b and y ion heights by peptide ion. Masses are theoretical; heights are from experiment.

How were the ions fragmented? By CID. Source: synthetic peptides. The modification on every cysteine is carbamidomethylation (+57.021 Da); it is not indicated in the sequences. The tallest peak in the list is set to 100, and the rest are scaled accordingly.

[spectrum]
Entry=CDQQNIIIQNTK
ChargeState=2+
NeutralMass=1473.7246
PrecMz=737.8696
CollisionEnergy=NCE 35
Peak m/z|Int. [%]|label
248.160|5|y2
276.065|4|b2
358.719|1|y6^2
362.203|16|y3
404.123|9|b3
415.261|3|y7^2
472.282|11|y8^2
490.262|41|y4
532.182|12|b4
536.311|2|y9^2
600.341|11|y10^2
603.346|65|y5
646.225|12|b5
657.854|2|y11^2
716.430|100|y6
759.309|23|b6
829.514|18|y7
872.393|25|b7
943.557|30|y8
985.477|32|b8
1071.616|11|y9
1113.536|13|b9
1199.674|9|y10
1227.579|4|b10
1328.626|7|b11

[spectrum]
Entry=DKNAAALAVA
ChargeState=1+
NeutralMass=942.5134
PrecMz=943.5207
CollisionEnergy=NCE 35
Peak m/z|Int. [%]|label
500.246|2|b5
571.283|5|b6
684.367|18|b7
755.405|35|b8
828.494|3|y9
854.473|100|b9

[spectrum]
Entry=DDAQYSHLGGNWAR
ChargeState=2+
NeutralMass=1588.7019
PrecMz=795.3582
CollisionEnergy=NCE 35
Peak m/z|Int. [%]|label
231.061|2|b2
246.156|2|y2
302.098|5|b3
430.157|5|b4
432.235|5|y3
455.736|3|y8^2
499.252|3|y9^2
546.278|5|y4
580.783|9|y10^2
593.220|9|b5
603.300|14|y5
644.813|7|y11^2
660.321|86|y6
672.784|3|b12^2
680.252|100|b6
737.845|36|y13^2
773.405|47|y7
817.311|15|b7
910.464|40|y8
930.395|39|b8
987.417|9|b9
997.496|55|y9
1044.438|3|b10
1158.481|5|b11
1160.560|29|y10
1288.618|1|y11
1344.560|3|b12
1415.597|6|b13

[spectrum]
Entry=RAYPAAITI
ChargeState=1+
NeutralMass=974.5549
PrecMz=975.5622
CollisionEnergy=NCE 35
Peak m/z|Int. [%]|label
346.234|9|y3
391.209|23|b3
417.271|2|y4
488.308|26|y5
559.299|32|b5
585.361|97|y6
630.336|53|b6
743.420|63|b7
748.424|36|y7
819.461|4|y8
844.468|100|b8

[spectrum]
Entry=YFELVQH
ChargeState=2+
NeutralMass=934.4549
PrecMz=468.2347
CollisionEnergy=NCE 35
Peak m/z|Int. [%]|label
156.077|3|y1
284.135|13|y2
311.139|41|b2
383.204|15|y3
386.703|2|y6^2
440.182|14|b3
496.288|24|y4
553.266|7|b4
625.330|100|y5
652.334|4|b5
772.399|8|y6
780.393|1|b6

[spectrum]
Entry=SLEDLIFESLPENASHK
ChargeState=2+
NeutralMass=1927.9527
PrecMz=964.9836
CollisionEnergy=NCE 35
Peak m/z|Int. [%]|label
330.166|2|b3
371.204|4|y3
442.241|3|y4
445.193|4|b4
448.235|2|y8^2
491.751|4|y9^2
556.284|8|y5
558.277|19|b5
671.361|14|b6
685.326|5|y6
686.349|10|y12^2
742.891|9|y13^2
782.379|100|y7
800.404|20|y14^2
818.429|18|b7
864.926|13|y15^2
891.931|2|b16^2
895.463|19|y8
921.468|18|y16^2
947.472|86|b8
982.495|34|y9
1034.504|10|b9
1111.538|28|y10
1147.588|5|b10
1244.641|4|b11
1258.606|55|y11
1371.690|12|y12
1373.683|8|b12
1558.764|5|b14
1782.854|5|b16

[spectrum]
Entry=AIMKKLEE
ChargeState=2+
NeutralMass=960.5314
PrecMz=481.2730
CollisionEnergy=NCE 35
Peak m/z|Int. [%]|label
148.060|4|y1
185.128|21|b2
259.645|6|y4^2
277.103|2|y2
316.169|4|b3
389.212|95|y6^2
407.746|9|b7^2
444.264|2|b4
445.754|29|y7^2
518.282|18|y4
572.359|6|b5
646.377|36|y5
685.443|11|b6
777.417|100|y6
814.486|11|b7